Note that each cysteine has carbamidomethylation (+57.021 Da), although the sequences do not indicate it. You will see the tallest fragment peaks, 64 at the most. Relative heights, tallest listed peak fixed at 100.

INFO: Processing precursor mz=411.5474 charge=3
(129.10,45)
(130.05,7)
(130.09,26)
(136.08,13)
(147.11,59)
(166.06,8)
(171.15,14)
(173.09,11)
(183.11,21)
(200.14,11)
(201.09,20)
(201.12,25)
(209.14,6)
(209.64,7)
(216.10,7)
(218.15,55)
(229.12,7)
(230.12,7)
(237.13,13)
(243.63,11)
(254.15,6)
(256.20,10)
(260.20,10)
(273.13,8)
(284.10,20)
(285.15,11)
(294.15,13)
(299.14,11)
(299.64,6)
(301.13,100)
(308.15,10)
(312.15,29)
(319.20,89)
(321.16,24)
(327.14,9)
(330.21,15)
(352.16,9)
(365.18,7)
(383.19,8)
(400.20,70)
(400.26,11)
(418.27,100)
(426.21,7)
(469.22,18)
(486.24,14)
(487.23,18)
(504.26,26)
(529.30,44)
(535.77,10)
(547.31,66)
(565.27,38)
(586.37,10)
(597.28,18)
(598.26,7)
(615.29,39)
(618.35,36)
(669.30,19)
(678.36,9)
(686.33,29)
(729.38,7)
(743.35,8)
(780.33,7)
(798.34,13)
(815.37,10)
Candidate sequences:
* YHVSQAEVTAK - very strong
Modifications: none; Explained intensity: 74%; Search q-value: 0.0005; Order not fixed by the main ion series: Y1-H2
Peak assignments: 147.11 = y1 +K, 218.15 = y2 +A, 319.20 = y3 +T, 418.27 = y4 +V, 209.64 = y4++, 547.31 = y5 +E, 618.35 = y6 +A, 301.13 = b2 +YH, 400.20 = b3 +V, 487.23 = b4 +S, 615.29 = b5 +Q, 308.15 = b5++, 686.33 = b6 +A, 815.37 = b7 +E, 129.10 = y1-H2O, 130.09 = y1-NH3, 200.14 = y2-H2O, 201.12 = y2-NH3, 400.26 = y4-H2O, 529.30 = y5-H2O, 729.38 = y7-NH3, 469.22 = b4-H2O, 597.28 = b5-H2O, 598.26 = b5-NH3, 299.14 = b5-H2O++, 299.64 = b5-NH3++, 669.30 = b6-NH3, 798.34 = b7-NH3, 273.13 = a2, 173.09 = internal TA, 201.09 = internal AE, 209.14 = internal HV-CO, 216.10 = internal SQ, 229.12 = internal EV, 237.13 = internal HV, 136.08 = immonium Y

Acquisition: The sample: organism: Lactiplantibacillus plantarum; strain: PCM 2675; material: extracellular vesicles; medium: MRS agar. The proteins were cleaved with trypsin. Mass spectrometer used: Q Exactive HF.